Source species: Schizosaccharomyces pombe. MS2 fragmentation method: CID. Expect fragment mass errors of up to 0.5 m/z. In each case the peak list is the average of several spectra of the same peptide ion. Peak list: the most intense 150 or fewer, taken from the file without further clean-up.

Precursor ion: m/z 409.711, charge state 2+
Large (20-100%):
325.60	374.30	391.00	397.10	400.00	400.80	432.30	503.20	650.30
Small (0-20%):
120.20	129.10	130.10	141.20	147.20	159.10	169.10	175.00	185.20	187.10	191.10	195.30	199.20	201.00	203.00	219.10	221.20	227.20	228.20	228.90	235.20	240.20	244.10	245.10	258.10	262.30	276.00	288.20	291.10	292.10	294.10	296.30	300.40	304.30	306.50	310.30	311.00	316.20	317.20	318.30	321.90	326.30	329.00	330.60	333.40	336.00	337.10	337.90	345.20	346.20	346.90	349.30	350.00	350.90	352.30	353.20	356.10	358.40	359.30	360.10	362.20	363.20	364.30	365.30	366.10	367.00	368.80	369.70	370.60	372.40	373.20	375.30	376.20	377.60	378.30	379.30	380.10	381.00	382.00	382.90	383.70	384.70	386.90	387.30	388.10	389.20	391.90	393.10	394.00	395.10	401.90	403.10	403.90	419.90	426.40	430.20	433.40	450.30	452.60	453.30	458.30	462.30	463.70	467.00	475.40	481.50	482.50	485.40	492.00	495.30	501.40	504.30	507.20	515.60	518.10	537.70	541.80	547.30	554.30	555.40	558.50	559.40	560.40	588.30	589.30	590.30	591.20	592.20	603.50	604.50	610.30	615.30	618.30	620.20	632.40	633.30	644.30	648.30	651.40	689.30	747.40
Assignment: APFAQER (confident, 99%)
Mods: none | Formula: C36H55N11O11 | Monoisotopic mass: 817.4083 Da | Backbone bonds with an ion: 5 of 6 | Protein match: Probable actin-related protein 8 (SPAC664.02c, Q9US07) | Residues: 130-136
Identified fragments:
169.10: b(2)+
316.20: b(3)+
325.60: y(5)++
374.30: y(6)++
387.30: b(4)+
388.10: b(4)+ 13C
400.80: prec-H2O++
432.30: y(3)+
433.40: y(3)+ 13C
503.20: y(4)+
504.30: y(4)+ 13C
633.30: y(5)-NH3+
644.30: b(6)+
650.30: y(5)+
651.40: y(5)+ 13C
747.40: y(6)+